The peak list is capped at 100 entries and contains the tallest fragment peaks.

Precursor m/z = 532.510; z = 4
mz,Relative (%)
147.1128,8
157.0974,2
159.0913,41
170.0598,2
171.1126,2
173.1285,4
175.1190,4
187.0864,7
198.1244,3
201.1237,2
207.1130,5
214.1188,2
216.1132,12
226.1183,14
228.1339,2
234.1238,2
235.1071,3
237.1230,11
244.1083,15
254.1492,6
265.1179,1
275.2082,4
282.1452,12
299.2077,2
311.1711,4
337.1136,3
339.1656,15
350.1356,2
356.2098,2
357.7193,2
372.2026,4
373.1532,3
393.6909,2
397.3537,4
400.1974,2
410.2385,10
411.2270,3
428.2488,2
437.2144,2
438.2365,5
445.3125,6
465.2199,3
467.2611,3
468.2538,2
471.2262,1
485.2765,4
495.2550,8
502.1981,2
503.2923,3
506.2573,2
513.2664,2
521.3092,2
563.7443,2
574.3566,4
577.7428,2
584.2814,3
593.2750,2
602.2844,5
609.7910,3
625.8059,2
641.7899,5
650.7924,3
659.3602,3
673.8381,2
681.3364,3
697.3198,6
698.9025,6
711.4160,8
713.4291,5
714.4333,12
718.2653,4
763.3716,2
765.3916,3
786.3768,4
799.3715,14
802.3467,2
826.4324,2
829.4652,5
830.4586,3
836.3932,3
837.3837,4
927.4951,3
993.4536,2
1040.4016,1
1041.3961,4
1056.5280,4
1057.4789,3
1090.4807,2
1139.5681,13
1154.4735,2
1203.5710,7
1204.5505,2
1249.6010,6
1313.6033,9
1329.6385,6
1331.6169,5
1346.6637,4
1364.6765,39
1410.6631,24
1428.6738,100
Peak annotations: 147.1128 y1, 157.0974 internal GV, 159.0913 W immonium, 171.1126 internal GL, 198.1244 internal PQ-CO, 214.1188 internal GVG, 216.1132 internal GW-CO, 226.1183 internal PQ, 228.1339 internal GLG, 244.1083 internal GW, 275.2082 y2, 282.1452 b3-H2O, 299.2077 internal GLK, 339.1656 b4-H2O, 356.2098 y6 2+, 373.1532 internal PQM(+15.99), 400.1974 internal GVGW, 428.2488 internal EGLK, 437.2144 internal HEGL, 438.2365 b5-H2O, 445.3125 y4, 495.2550 b6-H2O, 502.1981 internal PQM(+15.99)E, 513.2664 b6, 574.3566 y5, 593.2750 y10-H2O 2+, 602.2844 y10 2+, 681.3364 b7-H2O, 711.4160 y6, 799.3715 y13-NH3 2+, 826.4324 y7, 836.3932 y14 2+, 927.4951 y8, 1056.5280 y9, 1139.5681 y10-CH4SO, 1203.5710 y10, 1313.6033 y11-H2O, 1331.6169 y11, 1364.6765 y12-CH4SO, 1410.6631 y12-H2O, 1428.6738 y12
Matches: {"EGLGVGWPQM(+15.99)ETDHEGLKK": 0.99}
Modified residues: oxidation on M10; Chemical formula: C92H143N25O31S; Calculated monoisotopic mass: 2126.0103 Da; Matched intensity: 66%; Backbone bonds with an ion: 13 of 18; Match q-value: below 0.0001; Measured neutral mass: 2126.011 Da; Stretches of unproven order: E1-V5, G16-L17

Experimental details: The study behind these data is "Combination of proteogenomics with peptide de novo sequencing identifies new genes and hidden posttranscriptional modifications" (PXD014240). Organism: Sordaria macrospora. The sample: strain: R19027 (wild type); genotype: wild type; genome: PRJNA391581; material: mycelium; time: 7 days; medium: BMM liquid medium; method: trypsin digestion, pH 8. Proteolysis: trypsin.